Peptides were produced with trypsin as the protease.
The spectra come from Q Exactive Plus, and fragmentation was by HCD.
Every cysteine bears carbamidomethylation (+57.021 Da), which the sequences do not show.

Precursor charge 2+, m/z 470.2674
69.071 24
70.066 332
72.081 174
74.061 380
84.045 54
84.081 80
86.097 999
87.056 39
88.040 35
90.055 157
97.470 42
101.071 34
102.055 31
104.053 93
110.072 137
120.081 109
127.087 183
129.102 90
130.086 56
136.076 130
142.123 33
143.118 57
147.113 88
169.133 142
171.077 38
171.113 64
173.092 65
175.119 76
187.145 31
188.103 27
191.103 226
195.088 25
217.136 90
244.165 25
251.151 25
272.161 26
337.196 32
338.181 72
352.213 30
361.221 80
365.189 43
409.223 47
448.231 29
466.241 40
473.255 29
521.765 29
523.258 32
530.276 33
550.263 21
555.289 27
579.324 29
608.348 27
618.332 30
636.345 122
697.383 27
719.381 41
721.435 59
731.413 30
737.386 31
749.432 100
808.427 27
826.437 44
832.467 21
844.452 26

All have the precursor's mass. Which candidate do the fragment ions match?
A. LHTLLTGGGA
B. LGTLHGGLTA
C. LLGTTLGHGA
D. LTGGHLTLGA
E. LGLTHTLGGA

Answer: B

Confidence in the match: high
Explained peaks:
ion	m/z
imm. T	74.061
imm. L/I	86.097
y_1	90.055
imm. H	110.072
a_2	143.118
b_2	171.113
y_2-H2O	173.092
y_2	191.103
internal HG	195.088
a_3	244.165
internal LH	251.151
b_3	272.161
y_6	555.289
b_6	579.324
a_7	608.348
b_7-H2O	618.332
b_7	636.345
a_8	721.435
b_8-H2O	731.413
b_8	749.432
y_9-H2O	808.427
y_9	826.437
b_9-H2O	832.467